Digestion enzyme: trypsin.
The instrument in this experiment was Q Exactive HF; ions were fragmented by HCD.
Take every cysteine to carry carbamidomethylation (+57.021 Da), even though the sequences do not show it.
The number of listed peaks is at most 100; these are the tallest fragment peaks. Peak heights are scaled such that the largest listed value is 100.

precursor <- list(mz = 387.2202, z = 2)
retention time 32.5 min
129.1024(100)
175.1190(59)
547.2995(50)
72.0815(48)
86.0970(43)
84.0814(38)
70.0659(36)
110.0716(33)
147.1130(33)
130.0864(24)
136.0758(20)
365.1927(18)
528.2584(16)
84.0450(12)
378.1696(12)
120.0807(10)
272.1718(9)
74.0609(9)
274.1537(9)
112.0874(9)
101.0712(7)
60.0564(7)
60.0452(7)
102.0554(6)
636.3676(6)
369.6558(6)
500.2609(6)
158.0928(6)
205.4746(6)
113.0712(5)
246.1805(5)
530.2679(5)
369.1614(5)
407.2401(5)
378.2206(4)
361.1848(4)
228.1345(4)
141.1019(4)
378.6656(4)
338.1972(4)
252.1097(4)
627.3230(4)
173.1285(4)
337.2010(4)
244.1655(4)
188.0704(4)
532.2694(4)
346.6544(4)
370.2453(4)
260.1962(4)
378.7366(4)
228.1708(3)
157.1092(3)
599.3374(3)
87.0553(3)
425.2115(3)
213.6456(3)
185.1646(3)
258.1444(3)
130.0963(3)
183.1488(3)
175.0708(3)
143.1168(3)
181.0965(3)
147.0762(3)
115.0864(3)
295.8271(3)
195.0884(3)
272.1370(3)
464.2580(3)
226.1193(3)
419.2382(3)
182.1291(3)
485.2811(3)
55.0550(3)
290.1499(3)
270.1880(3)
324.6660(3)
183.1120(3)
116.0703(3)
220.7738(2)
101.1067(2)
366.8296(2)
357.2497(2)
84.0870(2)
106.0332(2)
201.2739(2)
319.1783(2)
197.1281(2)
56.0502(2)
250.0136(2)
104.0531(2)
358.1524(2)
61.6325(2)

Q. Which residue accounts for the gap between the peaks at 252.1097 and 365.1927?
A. The gap comes to 113.0830. The residue that fits is leucine or isoleucine (L/I), residue mass 113.0841.

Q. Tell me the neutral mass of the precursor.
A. M = (m/z − 1.00728) × 2 = 772.426 Da.

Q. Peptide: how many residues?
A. 7 residues long.

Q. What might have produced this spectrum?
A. HGGIYVK
Estimated confidence: 0.95

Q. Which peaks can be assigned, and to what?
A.
- imm(V), 72.0815
- imm(K-NH3), 84.0814
- imm(L/I), 86.0970
- imm(K), 101.1067
- imm(H), 110.0716
- y1-H2O, 129.1024
- y1-NH3, 130.0864
- imm(Y), 136.0758
- y1, 147.1130
- b2, 195.0884
- int GGI, 228.1345
- y2-H2O, 228.1708
- y2, 246.1805
- b3, 252.1097
- a4, 337.2010
- b4, 365.1927
- prec-H2O^2+, 378.2206
- a5, 500.2609
- b5, 528.2584
- b6, 627.3230
- y6, 636.3676

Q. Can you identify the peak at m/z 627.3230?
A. The peak at m/z 627.3230 is the ion b6, which here means the first 6 residues (HGGIYV), charge 1+.

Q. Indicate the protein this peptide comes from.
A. 1-acyl-sn-glycerol-3-phosphate acyltransferase epsilon (AGPAT5, Q9NUQ2), residues 136 to 142 (not unique: other genes encoding it, 1).

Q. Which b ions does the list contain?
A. b2, b3, b4, b5 and b6.

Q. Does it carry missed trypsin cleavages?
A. Missed sites: 0.